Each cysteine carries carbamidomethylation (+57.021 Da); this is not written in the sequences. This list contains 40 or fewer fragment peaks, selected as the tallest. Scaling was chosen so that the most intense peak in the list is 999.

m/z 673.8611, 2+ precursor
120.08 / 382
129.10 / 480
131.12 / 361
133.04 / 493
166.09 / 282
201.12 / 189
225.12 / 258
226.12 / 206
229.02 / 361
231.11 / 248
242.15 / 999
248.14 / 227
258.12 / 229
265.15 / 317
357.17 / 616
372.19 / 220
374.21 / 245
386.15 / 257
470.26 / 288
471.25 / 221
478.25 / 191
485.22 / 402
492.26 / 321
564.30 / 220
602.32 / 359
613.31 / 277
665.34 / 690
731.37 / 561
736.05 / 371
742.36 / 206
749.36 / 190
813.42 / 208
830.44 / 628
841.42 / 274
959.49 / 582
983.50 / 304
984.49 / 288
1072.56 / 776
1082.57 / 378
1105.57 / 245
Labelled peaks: 166.09 -> y1 +F; 265.15 -> y2 +V; 749.36 -> y6; 1105.57 -> y9 +DLK; 242.15 -> b2 +IQ; 357.17 -> b3 +D; 470.26 -> b4 +L; 983.50 -> b8; 492.26 -> b8 2+; 1082.57 -> b9 +V; 225.12 -> b2-NH3; 665.34 -> parent-NH3 2+; 386.15 -> int(PQC); 120.08 -> F immonium; 133.04 -> C(cam) immonium
ID: IQDLKPQCVVF, 99%
Modified residues: only the fixed ones
Formula: C61H99N15O17S
Calculated mass: 1345.7064 Da
Matched intensity: 42%
Protein match: Diacylglycerol kinase zeta (DGKZ, Q13574)
Position in protein: 517-527
Taxon: Homo sapiens
Residues the ladder does not order: I1-Q2, P6-C8

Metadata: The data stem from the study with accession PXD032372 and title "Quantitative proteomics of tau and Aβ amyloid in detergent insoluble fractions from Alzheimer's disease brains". Sample origin: Homo sapiens. The sample: material: frontal cortex; clinical group: Alzheimer's disease. enzyme=trypsin. MS instrument: Orbitrap Eclipse | fragmentation: HCD.